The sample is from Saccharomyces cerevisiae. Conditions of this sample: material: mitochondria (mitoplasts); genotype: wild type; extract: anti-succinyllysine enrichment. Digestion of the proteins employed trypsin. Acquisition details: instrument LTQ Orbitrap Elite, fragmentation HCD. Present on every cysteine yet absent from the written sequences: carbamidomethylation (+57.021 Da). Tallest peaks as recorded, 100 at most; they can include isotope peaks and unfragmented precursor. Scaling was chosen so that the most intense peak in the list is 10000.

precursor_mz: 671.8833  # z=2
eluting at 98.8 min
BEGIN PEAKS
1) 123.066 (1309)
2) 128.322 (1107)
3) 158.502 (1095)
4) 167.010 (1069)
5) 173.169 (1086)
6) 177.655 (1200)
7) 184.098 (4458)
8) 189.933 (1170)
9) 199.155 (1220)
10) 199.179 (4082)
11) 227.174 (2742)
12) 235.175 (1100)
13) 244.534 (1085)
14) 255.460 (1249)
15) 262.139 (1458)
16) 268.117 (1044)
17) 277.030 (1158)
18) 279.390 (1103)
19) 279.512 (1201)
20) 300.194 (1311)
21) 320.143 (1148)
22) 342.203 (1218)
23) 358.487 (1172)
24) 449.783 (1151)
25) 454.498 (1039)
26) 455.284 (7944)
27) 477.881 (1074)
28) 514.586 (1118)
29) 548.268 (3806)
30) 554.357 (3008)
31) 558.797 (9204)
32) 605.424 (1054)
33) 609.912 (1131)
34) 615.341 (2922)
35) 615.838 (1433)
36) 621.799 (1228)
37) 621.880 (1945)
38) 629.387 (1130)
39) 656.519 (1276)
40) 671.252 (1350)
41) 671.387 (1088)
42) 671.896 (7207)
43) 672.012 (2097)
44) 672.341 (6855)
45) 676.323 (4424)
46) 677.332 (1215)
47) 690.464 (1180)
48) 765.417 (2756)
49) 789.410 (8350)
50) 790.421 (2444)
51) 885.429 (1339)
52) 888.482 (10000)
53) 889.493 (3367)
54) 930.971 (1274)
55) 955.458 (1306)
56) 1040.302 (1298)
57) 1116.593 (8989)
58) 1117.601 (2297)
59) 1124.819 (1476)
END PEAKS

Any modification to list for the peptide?
Yes, it carries succinylation on K3.

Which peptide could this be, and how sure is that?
{"LLK(+100.02)VLQSAQDK": "near certain, 99%"}

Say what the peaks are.
199.179: a2, 227.174: b2, 262.139: y2, 342.203: internal LK(+100.02), 455.284: b3, 548.268: y5, 554.357: b4, 558.797: y9++, 615.341: y10++, 615.838: y10++ 13C, 676.323: y6, 677.332: y6 13C, 789.410: y7, 790.421: y7 13C, 888.482: y8, 889.493: y8 13C, 1116.593: y9, 1117.601: y9 13C